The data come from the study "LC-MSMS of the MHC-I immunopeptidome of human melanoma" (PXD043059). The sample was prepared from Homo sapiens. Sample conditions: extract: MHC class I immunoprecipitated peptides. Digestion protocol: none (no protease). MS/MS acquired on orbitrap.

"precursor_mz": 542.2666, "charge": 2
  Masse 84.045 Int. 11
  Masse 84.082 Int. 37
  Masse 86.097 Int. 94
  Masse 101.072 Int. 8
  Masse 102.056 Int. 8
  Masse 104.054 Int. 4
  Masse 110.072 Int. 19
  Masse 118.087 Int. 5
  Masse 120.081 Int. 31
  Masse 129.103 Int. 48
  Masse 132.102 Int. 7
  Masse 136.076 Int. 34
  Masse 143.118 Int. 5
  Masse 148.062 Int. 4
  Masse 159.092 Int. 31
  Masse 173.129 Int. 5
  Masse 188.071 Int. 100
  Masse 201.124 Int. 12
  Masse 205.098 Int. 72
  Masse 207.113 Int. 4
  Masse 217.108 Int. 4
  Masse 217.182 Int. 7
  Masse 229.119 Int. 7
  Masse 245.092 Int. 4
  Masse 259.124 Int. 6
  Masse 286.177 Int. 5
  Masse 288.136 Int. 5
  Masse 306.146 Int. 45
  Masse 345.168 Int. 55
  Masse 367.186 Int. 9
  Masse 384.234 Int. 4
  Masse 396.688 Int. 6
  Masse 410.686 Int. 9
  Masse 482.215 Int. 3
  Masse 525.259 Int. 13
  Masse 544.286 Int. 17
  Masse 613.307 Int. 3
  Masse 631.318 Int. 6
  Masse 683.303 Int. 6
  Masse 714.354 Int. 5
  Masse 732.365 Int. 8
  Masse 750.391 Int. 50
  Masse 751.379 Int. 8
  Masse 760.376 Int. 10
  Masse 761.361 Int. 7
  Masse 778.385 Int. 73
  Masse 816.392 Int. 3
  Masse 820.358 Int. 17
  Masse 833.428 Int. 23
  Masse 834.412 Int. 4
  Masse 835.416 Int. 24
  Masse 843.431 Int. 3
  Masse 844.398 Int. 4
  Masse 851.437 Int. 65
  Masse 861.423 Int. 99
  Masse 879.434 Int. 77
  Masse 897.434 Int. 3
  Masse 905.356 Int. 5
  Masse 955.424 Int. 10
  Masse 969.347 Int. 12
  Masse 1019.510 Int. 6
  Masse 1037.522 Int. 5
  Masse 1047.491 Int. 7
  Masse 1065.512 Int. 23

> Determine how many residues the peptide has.
Length: 9 residues.

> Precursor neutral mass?
1082.519 Da. Working: subtract the proton mass 1.00728 from the m/z, then multiply by 2.

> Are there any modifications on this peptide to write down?
No reportable modification.

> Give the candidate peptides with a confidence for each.
KSRGDSFTW - 99%

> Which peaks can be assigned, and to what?
205.10 is y1; 306.15 is y2; 955.42 is y8; 544.29 is b5; 631.32 is b6; 778.39 is b7; 879.43 is b8; 288.14 is y2-H2O; 613.31 is b6-H2O; 760.38 is b7-H2O; 761.36 is b7-NH3; 861.42 is b8-H2O; 750.39 is a7; 851.44 is a8; 84.08 is imm K-NH3; 120.08 is imm F; 159.09 is imm W

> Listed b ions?
b5, b6, b7 and b8.